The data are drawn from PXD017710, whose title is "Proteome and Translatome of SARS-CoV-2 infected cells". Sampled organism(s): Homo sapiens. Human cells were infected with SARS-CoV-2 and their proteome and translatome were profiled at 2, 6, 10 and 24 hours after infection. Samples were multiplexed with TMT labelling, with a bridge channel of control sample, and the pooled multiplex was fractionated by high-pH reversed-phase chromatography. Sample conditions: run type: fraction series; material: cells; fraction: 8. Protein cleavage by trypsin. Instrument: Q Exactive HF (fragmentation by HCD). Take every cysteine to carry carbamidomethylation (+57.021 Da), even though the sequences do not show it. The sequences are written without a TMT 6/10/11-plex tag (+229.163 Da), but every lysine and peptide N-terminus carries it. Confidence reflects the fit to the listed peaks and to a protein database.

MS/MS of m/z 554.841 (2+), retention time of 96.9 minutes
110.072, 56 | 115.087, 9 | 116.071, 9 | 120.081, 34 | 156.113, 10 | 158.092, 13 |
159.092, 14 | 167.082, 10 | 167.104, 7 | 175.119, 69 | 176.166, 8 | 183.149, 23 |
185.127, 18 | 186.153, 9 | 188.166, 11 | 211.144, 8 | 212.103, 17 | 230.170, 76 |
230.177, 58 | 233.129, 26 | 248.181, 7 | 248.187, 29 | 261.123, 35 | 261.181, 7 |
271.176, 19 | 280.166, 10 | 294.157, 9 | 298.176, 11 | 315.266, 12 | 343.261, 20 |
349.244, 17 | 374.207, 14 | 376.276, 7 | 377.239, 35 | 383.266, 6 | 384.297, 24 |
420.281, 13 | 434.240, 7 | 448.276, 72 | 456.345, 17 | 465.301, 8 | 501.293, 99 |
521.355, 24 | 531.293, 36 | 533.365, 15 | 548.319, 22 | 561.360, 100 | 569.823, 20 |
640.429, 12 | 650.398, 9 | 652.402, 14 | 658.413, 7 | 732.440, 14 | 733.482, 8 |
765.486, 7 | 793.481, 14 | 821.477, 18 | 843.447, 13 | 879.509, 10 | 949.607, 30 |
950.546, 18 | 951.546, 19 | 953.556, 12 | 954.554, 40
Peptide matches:
  FALPYIR, probability 99%
Mods: only the fixed ones | Explained intensity: 42% | Protein match: Uroporphyrinogen decarboxylase (UROD, P06132) | Residues: 232-238 | Residues the ladder does not order: none
Explained peaks:
- Imm-F, 120.081
- y1-NH3, 158.092
- y1, 175.119
- tag ion, 230.170
- y2-NH3, 271.176
- a1, 349.244
- internal-LPY, 374.207
- b1, 377.239
- a2, 420.281
- y3-NH3, 434.240
- b2, 448.276
- y4-NH3, 531.293
- a3, 533.365
- y4, 548.319
- b3, 561.360
- b4, 658.413
- y6, 732.440
- a5, 793.481
- b5, 821.477